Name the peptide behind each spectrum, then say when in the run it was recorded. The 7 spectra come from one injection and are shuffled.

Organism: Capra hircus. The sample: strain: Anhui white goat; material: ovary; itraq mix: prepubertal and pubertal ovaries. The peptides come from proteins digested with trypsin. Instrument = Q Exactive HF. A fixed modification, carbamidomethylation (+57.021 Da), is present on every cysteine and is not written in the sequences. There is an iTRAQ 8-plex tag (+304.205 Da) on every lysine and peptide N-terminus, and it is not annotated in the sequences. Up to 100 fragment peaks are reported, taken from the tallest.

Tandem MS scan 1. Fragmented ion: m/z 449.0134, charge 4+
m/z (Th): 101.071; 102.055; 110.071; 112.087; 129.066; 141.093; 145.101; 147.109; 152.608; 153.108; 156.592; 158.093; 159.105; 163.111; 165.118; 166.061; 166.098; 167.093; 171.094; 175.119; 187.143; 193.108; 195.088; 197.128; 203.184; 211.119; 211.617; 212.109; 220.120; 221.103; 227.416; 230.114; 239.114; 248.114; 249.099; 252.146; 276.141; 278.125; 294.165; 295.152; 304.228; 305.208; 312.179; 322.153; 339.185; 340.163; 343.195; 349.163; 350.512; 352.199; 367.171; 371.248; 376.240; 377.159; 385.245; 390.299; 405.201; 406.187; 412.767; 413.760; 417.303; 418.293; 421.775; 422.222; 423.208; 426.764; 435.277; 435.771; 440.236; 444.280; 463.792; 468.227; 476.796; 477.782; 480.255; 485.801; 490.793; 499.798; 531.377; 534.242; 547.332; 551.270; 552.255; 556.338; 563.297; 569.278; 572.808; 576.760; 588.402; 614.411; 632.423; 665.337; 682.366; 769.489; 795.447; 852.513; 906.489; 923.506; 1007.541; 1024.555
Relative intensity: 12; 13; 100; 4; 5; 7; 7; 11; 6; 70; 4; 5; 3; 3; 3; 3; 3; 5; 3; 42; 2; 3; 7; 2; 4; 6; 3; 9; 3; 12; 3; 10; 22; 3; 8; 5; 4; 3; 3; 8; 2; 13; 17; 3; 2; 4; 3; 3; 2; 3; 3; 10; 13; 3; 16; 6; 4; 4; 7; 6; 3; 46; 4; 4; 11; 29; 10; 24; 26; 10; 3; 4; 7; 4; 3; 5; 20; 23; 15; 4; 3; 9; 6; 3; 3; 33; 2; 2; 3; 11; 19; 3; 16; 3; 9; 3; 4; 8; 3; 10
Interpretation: IITHTQLLEQHR
Probability: 0.99
Other contenders: none
Marked peaks: 101.071 -> imm. Q, 102.055 -> imm. E, 110.071 -> imm. H, 112.087 -> imm. R-NH3, 156.592 -> y_2^2, 158.093 -> y_1-NH3, 175.119 -> y_1, 211.119 -> internal-TH-CO, 212.109 -> y_3-NH3^2, 221.103 -> internal-TH-H2O, 230.114 -> internal-TQ, 239.114 -> internal-TH, 276.141 -> y_4-H2O^2, 294.165 -> y_2-H2O, 295.152 -> y_2-NH3, 312.179 -> y_2, 322.153 -> internal-THT-H2O, 340.163 -> internal-THT, 343.195 -> internal-TQL, 349.163 -> internal-HTQ-H2O, 352.199 -> internal-ITH, 367.171 -> internal-HTQ, 376.240 -> b_4-H2O^2, 385.245 -> b_4^2, 390.299 -> a_1, 418.293 -> b_1, 422.222 -> y_3-H2O, 423.208 -> y_3-NH3, 426.764 -> b_5-H2O^2, 435.771 -> b_5^2, 440.236 -> y_3, 480.255 -> internal-HTQL, 490.793 -> b_6-H2O^2, 499.798 -> b_6^2, 531.377 -> b_2, 547.332 -> b_7-H2O^2, 551.270 -> y_4-H2O, 552.255 -> y_4-NH3, 556.338 -> b_7^2, 569.278 -> y_4, 614.411 -> b_3-H2O, 632.423 -> b_3, 665.337 -> y_5-NH3, 682.366 -> y_5, 769.489 -> b_4, 795.447 -> y_6, 852.513 -> b_5-H2O, 906.489 -> y_7-NH3, 923.506 -> y_7, 1007.541 -> y_8-NH3, 1024.555 -> y_8
Recorded at 33.5 min

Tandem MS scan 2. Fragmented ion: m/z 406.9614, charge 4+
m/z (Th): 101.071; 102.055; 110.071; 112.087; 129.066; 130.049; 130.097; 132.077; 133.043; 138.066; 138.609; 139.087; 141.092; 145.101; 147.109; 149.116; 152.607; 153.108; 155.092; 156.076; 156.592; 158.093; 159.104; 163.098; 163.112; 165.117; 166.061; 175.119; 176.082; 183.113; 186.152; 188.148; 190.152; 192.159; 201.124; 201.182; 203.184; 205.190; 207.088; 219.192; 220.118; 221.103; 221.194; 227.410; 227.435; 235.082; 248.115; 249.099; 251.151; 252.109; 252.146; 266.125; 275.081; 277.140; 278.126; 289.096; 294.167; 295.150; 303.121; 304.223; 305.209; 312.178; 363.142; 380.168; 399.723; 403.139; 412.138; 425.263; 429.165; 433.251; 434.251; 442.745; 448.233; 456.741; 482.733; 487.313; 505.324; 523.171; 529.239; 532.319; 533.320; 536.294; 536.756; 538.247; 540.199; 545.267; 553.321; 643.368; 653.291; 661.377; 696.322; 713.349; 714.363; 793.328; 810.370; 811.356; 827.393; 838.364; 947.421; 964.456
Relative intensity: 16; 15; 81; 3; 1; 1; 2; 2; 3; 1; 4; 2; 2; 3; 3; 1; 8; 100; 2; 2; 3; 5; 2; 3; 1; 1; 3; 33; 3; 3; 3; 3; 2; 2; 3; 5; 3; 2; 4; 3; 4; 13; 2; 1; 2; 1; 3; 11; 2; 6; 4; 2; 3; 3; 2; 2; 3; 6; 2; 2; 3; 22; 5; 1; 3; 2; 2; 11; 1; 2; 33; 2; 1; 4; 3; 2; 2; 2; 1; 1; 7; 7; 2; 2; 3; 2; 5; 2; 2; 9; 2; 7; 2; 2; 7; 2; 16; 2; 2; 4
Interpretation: EVQHNCQLHR
Probability: 0.99
Other contenders: none
Marked peaks: 101.071 -> imm. Q, 102.055 -> imm. E, 110.071 -> imm. H, 112.087 -> imm. R-NH3, 133.043 -> imm. C(cam), 156.592 -> y_2^2, 158.093 -> y_1-NH3, 175.119 -> y_1, 251.151 -> internal-LH, 252.109 -> internal-HN, 266.125 -> internal-QH, 275.081 -> internal-NC, 289.096 -> internal-CQ, 294.167 -> y_2-H2O, 295.150 -> y_2-NH3, 305.209 -> tag ion, 312.178 -> y_2, 380.168 -> internal-QHN, 399.723 -> b_4^2, 403.139 -> internal-NCQ, 412.138 -> internal-HNC, 425.263 -> y_3, 434.251 -> b_1, 448.233 -> b_5-NH3^2, 456.741 -> b_5^2, 482.733 -> y_7^2, 505.324 -> a_2, 533.320 -> b_2, 536.294 -> y_4-NH3, 536.756 -> b_6^2, 538.247 -> y_8-NH3^2, 540.199 -> internal-QHNC, 553.321 -> y_4, 643.368 -> b_3-H2O, 661.377 -> b_3, 696.322 -> y_5-NH3, 713.349 -> y_5, 810.370 -> y_6-NH3, 827.393 -> y_6, 947.421 -> y_7-NH3, 964.456 -> y_7
Recorded at 16.8 min

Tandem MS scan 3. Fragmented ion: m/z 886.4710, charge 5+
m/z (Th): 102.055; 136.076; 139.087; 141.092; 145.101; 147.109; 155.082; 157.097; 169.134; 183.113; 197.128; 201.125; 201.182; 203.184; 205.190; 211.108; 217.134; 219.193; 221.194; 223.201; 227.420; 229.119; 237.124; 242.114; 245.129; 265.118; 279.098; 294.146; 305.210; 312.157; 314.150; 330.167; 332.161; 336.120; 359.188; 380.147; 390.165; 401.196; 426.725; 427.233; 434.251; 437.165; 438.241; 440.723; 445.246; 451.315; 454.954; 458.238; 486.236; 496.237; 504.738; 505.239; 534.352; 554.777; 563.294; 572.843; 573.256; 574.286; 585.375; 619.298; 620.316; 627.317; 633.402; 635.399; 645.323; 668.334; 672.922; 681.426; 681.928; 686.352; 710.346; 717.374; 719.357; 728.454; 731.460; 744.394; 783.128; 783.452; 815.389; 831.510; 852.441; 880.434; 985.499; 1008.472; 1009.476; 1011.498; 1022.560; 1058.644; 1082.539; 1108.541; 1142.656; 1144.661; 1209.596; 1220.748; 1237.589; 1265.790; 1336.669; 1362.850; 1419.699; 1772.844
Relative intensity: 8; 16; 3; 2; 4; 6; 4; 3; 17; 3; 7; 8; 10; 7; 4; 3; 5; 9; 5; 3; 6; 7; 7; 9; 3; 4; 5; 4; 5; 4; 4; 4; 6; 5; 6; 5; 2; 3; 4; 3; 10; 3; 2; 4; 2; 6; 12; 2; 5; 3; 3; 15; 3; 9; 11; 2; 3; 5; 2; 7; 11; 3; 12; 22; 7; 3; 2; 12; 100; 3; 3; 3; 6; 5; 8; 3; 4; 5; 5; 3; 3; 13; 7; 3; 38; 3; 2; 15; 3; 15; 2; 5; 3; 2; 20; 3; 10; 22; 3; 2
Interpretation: EEGPYEVEVTYDGIPVPGSPFSLEAVPPTKPSK
Probability: 0.99
Other contenders: none
Marked peaks: 102.055 -> imm. E, 136.076 -> imm. Y, 155.082 -> internal-GP, 169.134 -> internal-PV-CO, 183.113 -> internal-VT-H2O, 197.128 -> internal-PV, 201.125 -> internal-VT, 211.108 -> internal-EV-H2O, 217.134 -> internal-PF-CO, 229.119 -> internal-EV, 237.124 -> internal-TY-CO, 242.114 -> internal-PGS, 245.129 -> internal-PF, 265.118 -> internal-TY, 279.098 -> internal-YD, 305.210 -> tag ion, 314.150 -> internal-SPF-H2O, 330.167 -> internal-EVT, 332.161 -> internal-SPF, 380.147 -> internal-TYD, 390.165 -> internal-PYE, 434.251 -> b_1, 437.165 -> internal-TYDG, 451.315 -> y_1, 454.954 -> y_7^3, 486.236 -> internal-PGSPF, 534.352 -> y_4^2, 563.294 -> b_2, 574.286 -> internal-PFSLE, 620.316 -> b_3, 633.402 -> y_6^2, 635.399 -> y_3, 645.323 -> internal-PFSLEA, 672.922 -> y_7-H2O^2, 681.928 -> y_7^2, 717.374 -> b_4, 728.454 -> internal-PPTK, 731.460 -> y_8^2, 783.128 -> y_17^3, 831.510 -> y_10^2, 852.441 -> a_5, 880.434 -> b_5, 1009.476 -> b_6, 1108.541 -> b_7, 1237.589 -> b_8, 1265.790 -> y_6, 1336.669 -> b_9, 1362.850 -> y_7, 1419.699 -> b_10-H2O
Recorded at 55.4 min

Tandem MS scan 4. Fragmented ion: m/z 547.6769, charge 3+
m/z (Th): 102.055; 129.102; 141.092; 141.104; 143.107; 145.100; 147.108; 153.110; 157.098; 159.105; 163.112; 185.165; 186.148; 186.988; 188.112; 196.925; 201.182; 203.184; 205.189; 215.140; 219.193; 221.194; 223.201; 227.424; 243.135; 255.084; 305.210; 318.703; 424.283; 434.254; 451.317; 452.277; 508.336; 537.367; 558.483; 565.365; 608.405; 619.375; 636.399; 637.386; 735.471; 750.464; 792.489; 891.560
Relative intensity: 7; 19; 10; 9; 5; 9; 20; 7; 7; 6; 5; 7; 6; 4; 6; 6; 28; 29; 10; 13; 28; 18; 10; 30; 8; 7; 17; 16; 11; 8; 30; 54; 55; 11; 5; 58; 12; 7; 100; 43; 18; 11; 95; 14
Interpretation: FLAVGVLEGK
Probability: 0.99
Other contenders: none
Marked peaks: 102.055 -> imm. E, 129.102 -> internal-VG-CO, 157.098 -> internal-VG, 215.140 -> internal-LE-CO, 243.135 -> internal-LE, 305.210 -> tag ion, 424.283 -> a_1, 451.317 -> y_1, 452.277 -> b_1, 508.336 -> y_2, 537.367 -> a_2, 565.365 -> b_2, 608.405 -> a_3, 619.375 -> y_3-H2O, 636.399 -> b_3, 637.386 -> y_3, 735.471 -> b_4, 750.464 -> y_4, 792.489 -> b_5, 891.560 -> b_6
Recorded at 53.5 min

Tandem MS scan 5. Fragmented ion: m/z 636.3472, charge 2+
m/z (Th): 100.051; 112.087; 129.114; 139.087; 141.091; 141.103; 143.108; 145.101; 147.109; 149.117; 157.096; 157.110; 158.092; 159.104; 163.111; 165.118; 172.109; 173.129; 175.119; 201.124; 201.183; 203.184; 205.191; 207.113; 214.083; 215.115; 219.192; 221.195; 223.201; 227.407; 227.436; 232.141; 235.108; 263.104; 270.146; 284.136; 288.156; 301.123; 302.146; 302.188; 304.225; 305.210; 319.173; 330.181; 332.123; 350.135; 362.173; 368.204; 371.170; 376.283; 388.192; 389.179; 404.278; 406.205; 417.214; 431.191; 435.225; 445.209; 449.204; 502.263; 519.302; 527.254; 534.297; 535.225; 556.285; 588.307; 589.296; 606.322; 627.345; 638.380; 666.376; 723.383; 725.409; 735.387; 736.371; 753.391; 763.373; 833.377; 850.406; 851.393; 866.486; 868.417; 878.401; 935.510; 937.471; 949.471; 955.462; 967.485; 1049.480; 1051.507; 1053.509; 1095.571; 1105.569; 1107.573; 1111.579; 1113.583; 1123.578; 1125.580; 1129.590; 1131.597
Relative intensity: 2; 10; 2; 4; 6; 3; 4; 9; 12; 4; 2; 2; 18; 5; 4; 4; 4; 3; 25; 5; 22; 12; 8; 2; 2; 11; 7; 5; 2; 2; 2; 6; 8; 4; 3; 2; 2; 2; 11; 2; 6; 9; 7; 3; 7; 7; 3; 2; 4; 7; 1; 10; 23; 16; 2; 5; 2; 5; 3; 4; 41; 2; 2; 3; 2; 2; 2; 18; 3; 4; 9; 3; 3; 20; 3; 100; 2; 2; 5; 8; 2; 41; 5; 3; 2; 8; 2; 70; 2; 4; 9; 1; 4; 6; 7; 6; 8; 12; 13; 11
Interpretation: VDFSLSSGR
Probability: 0.99
Other contenders: none
Marked peaks: 112.087 -> imm. R-NH3, 129.114 -> imm. R, 157.110 -> y_1-H2O, 158.092 -> y_1-NH3, 173.129 -> internal-SL-CO, 175.119 -> y_1, 201.124 -> internal-SL, 207.113 -> internal-FS-CO, 215.115 -> y_2-NH3, 232.141 -> y_2, 235.108 -> internal-FS, 263.104 -> internal-DF, 270.146 -> internal-SLS-H2O, 288.156 -> internal-SLS, 302.146 -> y_3-NH3, 305.210 -> tag ion, 319.173 -> y_3, 332.123 -> internal-DFS-H2O, 350.135 -> internal-DFS, 376.283 -> a_1, 388.192 -> y_4-H2O, 389.179 -> y_4-NH3, 404.278 -> b_1, 406.205 -> y_4, 435.225 -> internal-FSLS, 502.263 -> y_5-NH3, 519.302 -> b_2, 588.307 -> y_6-H2O, 589.296 -> y_6-NH3, 606.322 -> y_6, 627.345 -> parent-H2O^2, 638.380 -> a_3, 666.376 -> b_3, 753.391 -> y_7, 850.406 -> y_8-H2O, 851.393 -> y_8-NH3, 866.486 -> b_5, 868.417 -> y_8, 935.510 -> b_6-H2O
Recorded at 38.1 min

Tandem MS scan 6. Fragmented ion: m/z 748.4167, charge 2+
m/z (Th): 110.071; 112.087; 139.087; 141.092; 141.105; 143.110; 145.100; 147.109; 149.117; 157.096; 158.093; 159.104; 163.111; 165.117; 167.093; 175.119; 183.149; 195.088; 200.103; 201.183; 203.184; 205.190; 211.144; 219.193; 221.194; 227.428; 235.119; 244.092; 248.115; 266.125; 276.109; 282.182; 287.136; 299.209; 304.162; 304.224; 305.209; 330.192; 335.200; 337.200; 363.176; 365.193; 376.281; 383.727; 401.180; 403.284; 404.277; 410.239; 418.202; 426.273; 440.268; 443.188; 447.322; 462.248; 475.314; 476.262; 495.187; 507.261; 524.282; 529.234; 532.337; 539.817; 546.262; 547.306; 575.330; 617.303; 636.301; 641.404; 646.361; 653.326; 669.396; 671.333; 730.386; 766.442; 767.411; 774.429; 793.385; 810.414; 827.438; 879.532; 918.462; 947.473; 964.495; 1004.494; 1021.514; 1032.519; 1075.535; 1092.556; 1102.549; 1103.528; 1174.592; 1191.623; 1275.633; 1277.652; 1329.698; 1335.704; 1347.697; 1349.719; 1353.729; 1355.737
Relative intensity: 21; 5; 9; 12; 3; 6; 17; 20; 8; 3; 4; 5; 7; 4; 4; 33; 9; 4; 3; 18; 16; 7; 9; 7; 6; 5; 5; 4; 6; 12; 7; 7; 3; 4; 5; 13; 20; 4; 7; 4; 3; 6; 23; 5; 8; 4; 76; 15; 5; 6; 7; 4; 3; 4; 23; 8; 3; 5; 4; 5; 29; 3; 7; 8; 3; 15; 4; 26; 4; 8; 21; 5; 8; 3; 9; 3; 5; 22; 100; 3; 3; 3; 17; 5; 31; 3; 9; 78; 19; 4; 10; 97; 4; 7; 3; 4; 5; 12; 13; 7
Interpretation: VAGHPLAQNER
Probability: 0.99
Other contenders: none
Marked peaks: 110.071 -> imm. H, 112.087 -> imm. R-NH3, 158.093 -> y_1-NH3, 167.093 -> internal-GH-CO, 175.119 -> y_1, 183.149 -> internal-PL-CO, 195.088 -> internal-GH, 200.103 -> internal-AQ, 211.144 -> internal-PL, 235.119 -> internal-HP, 244.092 -> internal-NE, 266.125 -> internal-AGH, 282.182 -> internal-PLA, 287.136 -> y_2-NH3, 304.162 -> y_2, 305.209 -> tag ion, 363.176 -> internal-AGHP, 376.281 -> a_1, 383.727 -> b_5^2, 401.180 -> y_3-NH3, 404.277 -> b_1, 410.239 -> internal-PLAQ, 418.202 -> y_3, 440.268 -> b_6^2, 443.188 -> internal-AQNE, 447.322 -> a_2, 475.314 -> b_2, 524.282 -> internal-PLAQN, 529.234 -> y_4-NH3, 532.337 -> b_3, 539.817 -> b_8^2, 546.262 -> y_4, 617.303 -> y_5, 641.404 -> a_4, 653.326 -> internal-PLAQNE, 669.396 -> b_4, 730.386 -> y_6, 766.442 -> b_5, 810.414 -> y_7-NH3, 827.438 -> y_7, 879.532 -> b_6, 947.473 -> y_8-NH3, 964.495 -> y_8, 1004.494 -> y_9-NH3, 1021.514 -> y_9, 1075.535 -> y_10-NH3, 1092.556 -> y_10
Recorded at 22.7 min

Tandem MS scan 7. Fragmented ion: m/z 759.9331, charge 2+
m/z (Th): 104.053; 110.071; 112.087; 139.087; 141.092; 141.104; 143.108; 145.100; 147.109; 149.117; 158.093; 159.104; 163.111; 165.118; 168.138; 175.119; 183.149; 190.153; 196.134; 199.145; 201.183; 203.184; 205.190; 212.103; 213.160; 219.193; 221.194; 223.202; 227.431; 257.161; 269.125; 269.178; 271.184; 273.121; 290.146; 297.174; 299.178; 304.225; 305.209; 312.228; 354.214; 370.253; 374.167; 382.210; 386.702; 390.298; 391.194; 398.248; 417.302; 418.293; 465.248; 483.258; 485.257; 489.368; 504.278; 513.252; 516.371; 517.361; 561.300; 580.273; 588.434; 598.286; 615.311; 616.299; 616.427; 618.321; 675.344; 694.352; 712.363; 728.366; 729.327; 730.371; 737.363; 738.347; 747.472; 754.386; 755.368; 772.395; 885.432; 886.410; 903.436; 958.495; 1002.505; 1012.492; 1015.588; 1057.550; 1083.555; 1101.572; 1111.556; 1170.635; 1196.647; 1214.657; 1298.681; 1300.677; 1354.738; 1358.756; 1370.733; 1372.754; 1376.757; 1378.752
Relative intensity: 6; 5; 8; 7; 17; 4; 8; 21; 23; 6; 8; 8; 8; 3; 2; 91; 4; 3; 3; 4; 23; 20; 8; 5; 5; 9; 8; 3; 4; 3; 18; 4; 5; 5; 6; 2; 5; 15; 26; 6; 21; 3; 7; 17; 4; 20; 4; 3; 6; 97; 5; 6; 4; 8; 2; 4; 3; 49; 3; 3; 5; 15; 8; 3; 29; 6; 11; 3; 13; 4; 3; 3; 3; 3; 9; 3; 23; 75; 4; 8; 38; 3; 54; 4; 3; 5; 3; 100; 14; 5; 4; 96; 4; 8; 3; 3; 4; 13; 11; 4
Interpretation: IVVMPGGGITDR
Probability: 0.99
Other contenders: none
Marked peaks: 104.053 -> imm. M, 112.087 -> imm. R-NH3, 158.093 -> y_1-NH3, 175.119 -> y_1, 199.145 -> internal-VV, 212.103 -> internal-PGG, 269.125 -> internal-PGGG, 273.121 -> y_2-NH3, 290.146 -> y_2, 374.167 -> y_3-NH3, 382.210 -> internal-PGGGI, 386.702 -> y_8^2, 390.298 -> a_1, 391.194 -> y_3, 418.293 -> b_1, 483.258 -> internal-PGGGIT, 489.368 -> a_2, 504.278 -> y_4, 517.361 -> b_2, 561.300 -> y_5, 588.434 -> a_3, 616.427 -> b_3, 618.321 -> y_6, 675.344 -> y_7, 747.472 -> b_4, 754.386 -> y_8-H2O, 755.368 -> y_8-NH3, 772.395 -> y_8, 885.432 -> y_9-H2O, 886.410 -> y_9-NH3, 903.436 -> y_9, 1002.505 -> y_10, 1015.588 -> b_8, 1083.555 -> y_11-H2O, 1101.572 -> y_11
Recorded at 43.6 min